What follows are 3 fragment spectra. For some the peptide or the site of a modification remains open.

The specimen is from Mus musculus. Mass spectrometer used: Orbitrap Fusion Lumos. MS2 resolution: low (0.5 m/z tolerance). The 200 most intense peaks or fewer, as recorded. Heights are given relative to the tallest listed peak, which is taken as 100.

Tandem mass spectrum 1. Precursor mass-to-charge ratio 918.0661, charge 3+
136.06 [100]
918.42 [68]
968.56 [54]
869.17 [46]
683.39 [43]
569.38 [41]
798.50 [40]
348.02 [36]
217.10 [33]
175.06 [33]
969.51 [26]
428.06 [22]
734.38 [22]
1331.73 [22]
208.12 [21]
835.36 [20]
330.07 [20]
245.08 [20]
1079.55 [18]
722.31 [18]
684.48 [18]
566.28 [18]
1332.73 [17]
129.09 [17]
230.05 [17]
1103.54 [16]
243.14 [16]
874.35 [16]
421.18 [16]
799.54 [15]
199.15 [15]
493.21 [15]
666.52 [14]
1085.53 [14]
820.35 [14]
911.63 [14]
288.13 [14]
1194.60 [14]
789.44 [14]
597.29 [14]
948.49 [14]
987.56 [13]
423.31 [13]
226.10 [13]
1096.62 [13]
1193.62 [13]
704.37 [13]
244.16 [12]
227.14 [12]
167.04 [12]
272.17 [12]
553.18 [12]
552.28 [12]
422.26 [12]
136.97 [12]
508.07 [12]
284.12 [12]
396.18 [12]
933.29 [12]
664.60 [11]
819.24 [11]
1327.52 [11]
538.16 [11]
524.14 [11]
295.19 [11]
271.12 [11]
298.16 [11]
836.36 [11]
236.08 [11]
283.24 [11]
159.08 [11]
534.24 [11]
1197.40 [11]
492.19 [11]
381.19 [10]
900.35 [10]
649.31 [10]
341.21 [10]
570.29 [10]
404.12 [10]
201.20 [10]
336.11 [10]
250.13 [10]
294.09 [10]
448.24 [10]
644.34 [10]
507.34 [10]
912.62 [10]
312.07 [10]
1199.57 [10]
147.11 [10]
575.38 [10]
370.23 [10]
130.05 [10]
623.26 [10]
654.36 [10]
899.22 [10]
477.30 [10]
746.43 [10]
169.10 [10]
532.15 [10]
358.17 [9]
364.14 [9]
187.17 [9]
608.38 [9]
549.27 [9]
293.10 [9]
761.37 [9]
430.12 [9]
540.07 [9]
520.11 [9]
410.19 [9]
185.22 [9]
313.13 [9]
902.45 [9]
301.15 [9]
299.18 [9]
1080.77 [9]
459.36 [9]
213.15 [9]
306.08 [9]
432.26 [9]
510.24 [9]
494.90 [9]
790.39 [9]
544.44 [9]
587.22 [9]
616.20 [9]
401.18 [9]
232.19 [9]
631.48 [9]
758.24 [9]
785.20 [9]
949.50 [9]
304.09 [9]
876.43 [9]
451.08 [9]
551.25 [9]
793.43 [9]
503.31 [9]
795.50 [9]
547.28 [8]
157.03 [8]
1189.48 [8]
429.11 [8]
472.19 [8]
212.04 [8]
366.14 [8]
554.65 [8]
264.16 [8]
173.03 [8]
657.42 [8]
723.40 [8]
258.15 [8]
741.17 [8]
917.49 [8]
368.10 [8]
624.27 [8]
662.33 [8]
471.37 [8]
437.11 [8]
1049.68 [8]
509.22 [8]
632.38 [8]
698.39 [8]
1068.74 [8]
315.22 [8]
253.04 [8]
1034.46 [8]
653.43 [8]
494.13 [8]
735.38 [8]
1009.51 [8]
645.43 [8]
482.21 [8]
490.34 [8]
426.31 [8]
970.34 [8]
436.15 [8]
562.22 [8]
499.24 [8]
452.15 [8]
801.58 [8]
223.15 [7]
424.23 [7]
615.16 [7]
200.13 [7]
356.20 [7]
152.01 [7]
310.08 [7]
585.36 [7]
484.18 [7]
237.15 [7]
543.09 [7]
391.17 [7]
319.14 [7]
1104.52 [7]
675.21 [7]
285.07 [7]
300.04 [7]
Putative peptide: TQAQHSS(ph)PGEMASS(ph)PQGLDNPALLR
ID confidence: 0.35
Alternative assignments: TQAQHS(ph)SPGEMASS(ph)PQGLDNPALLR - 0.25; TQAQHSS(ph)PGEMAS(ph)SPQGLDNPALLR - 0.15; TQAQHS(ph)SPGEMAS(ph)SPQGLDNPALLR - 0.10
Localization is not certain.
Peak labels (top candidate): y1 = 175.06 | y2 = 288.13 | y5 = 569.38 | y6 = 683.39 | y7 = 798.50 | y8 = 911.63 | y9 = 968.56 | y10 = 1096.62 | y11 = 1193.62 | b2 = 230.05 | b3 = 301.15 | b5 = 566.28 | b7 = 820.35 | y10-NH3 = 1079.55 | b7-H3PO4 = 722.31 | b8-NH3 = 900.35 | b9-H3PO4 = 876.43 | b3-NH3 or b5(2+) = 284.12 | y5+i = 570.29 | y6+i = 684.48 | b7-H3PO4+i = 723.40 | y7+i = 799.54 | y8+i = 912.62 | y9+i = 969.51

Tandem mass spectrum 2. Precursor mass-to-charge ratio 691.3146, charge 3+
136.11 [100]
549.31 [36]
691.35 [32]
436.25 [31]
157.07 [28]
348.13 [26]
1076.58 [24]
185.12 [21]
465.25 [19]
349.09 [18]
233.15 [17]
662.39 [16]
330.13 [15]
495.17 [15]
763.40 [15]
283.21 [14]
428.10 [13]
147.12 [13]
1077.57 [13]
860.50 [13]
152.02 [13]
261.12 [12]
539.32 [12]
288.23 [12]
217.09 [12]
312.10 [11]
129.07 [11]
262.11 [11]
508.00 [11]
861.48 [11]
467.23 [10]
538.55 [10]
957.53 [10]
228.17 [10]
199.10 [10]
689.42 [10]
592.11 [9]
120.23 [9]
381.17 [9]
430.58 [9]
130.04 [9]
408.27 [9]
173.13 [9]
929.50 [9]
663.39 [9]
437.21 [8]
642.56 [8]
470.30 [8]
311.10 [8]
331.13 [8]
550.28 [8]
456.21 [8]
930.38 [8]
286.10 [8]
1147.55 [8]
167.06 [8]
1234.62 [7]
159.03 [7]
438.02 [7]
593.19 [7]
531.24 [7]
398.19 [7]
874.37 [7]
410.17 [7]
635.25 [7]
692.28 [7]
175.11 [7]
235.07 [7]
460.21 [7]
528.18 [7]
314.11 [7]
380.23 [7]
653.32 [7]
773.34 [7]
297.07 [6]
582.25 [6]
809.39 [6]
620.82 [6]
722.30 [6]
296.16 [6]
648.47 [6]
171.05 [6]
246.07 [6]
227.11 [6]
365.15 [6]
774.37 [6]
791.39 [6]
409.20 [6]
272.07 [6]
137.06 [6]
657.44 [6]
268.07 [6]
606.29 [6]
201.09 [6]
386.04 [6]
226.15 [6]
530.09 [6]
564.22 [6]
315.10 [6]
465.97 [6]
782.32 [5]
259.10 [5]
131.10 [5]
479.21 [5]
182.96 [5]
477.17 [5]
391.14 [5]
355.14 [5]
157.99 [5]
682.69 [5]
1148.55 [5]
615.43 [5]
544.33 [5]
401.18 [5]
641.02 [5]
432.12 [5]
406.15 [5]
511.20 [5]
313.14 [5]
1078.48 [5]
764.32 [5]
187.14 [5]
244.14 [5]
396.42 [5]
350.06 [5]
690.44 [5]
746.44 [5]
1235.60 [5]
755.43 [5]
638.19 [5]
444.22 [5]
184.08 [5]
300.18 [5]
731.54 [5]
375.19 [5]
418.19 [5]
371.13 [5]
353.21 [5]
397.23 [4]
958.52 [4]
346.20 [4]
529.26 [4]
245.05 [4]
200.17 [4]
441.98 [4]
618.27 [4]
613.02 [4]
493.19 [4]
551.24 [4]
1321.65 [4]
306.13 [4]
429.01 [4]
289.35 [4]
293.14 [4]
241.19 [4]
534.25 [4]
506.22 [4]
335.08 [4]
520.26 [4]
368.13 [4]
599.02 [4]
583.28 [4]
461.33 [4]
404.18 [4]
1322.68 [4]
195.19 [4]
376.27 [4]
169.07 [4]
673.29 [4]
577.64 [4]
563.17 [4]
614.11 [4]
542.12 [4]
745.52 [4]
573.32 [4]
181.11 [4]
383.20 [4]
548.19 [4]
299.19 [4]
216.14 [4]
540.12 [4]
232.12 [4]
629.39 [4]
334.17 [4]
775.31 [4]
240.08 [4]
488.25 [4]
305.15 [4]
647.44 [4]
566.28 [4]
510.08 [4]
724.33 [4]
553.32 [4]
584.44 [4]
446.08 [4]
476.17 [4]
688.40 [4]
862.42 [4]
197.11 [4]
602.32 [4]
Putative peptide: SPYFSASSAFS(ph)PTILSSDK
ID confidence: 0.98
Alternative assignments: none in contention
Peak labels: y1 = 147.12 | y2 = 262.11 | y4 = 436.25 | y5 = 549.31 | y6 = 662.39 | y7 = 763.40 | y8 = 860.50 | b2 = 185.12 | b3 = 348.13 | b4 = 495.17 | b5 = 582.25 | b6 = 653.32 | y1-H2O = 129.07 | y9-H3PO4 = 929.50 | y9-H3PO4(2+) = 465.25 | y10-H3PO4 = 1076.58 | y12-H3PO4 = 1234.62 | y13-H3PO4 = 1321.65 | b3-H2O = 330.13 | a2 = 157.07 | a4 = 467.23 | immonium F = 120.23 | immonium Y = 136.11 | y4+i = 437.21 | y5+i = 550.28 | y6+i = 663.39 | y7+i = 764.32 | y10-H3PO4+i = 1077.57 | y12-H3PO4+i = 1235.60 | y13-H3PO4+i = 1322.68

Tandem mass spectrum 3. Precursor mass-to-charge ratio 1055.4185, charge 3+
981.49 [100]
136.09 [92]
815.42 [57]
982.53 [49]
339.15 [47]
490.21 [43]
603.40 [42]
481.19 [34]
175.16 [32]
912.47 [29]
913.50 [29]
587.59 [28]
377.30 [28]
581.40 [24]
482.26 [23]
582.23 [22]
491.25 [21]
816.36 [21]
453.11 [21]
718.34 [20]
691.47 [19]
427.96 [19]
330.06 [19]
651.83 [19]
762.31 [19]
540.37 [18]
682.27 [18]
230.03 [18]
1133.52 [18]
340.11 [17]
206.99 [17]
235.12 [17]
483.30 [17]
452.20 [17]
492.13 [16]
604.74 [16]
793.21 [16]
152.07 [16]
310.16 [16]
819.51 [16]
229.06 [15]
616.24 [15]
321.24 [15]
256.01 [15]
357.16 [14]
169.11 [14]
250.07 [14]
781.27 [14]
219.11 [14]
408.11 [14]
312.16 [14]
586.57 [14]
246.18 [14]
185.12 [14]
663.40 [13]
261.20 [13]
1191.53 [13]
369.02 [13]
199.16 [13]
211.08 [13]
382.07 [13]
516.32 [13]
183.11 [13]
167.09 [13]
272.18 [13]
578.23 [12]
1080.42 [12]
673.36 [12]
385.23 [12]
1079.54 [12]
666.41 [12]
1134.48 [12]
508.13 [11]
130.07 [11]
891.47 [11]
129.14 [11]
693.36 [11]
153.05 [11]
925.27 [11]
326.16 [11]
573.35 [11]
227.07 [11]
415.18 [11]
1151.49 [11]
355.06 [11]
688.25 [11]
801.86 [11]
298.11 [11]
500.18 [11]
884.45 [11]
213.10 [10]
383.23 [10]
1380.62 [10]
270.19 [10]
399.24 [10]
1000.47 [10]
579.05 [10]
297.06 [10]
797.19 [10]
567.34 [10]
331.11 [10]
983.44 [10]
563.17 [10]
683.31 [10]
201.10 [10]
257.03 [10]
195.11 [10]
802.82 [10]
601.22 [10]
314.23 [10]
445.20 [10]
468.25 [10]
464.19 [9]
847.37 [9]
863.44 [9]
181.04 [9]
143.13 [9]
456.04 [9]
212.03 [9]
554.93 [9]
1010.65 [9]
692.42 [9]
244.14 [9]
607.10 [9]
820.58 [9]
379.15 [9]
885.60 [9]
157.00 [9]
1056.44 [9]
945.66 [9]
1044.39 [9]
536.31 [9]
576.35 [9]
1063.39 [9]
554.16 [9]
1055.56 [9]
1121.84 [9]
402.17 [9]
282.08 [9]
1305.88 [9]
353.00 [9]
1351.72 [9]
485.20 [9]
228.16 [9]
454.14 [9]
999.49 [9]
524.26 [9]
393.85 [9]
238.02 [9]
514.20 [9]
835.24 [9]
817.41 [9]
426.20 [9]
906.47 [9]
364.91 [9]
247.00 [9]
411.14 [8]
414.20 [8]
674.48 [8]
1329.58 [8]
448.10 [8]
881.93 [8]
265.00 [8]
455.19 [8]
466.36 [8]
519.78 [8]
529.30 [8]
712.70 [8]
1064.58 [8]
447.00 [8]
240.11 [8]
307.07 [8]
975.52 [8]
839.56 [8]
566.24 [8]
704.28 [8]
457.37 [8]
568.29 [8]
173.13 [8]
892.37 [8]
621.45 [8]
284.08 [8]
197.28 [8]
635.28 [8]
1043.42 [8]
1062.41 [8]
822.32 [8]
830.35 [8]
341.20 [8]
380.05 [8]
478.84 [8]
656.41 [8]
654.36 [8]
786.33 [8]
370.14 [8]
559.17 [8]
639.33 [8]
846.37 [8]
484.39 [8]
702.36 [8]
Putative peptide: DMPHPLAGSSSEEAVGGDS(ph)T(ph)PS(ph)PDLLMAR
ID confidence: 0.20
Alternative assignments: DMPHPLAGS(ph)SSEEAVGGDST(ph)PS(ph)PDLLMAR - 0.15; DMPHPLAGSS(ph)SEEAVGGDST(ph)PS(ph)PDLLMAR - 0.15; DMPHPLAGSSS(ph)EEAVGGDST(ph)PS(ph)PDLLMAR - 0.10; another sequence or form - 0.40
Localization is not certain.
Peak labels (top candidate): y1 = 175.16 | y2 = 246.18 | y3 = 377.30 | y4 = 490.21 | y5 = 603.40 | y6 = 718.34 | y7 = 815.42 | y9 = 1079.54 | b4 = 481.19 | b5 = 578.23 | b6 = 691.47 | b7 = 762.31 | b9 = 906.47 | b11 = 1080.42 | y8-H3PO4 = 884.45 | y9-H3PO4 = 981.49 | b6+i = 692.42 | y7+i = 816.36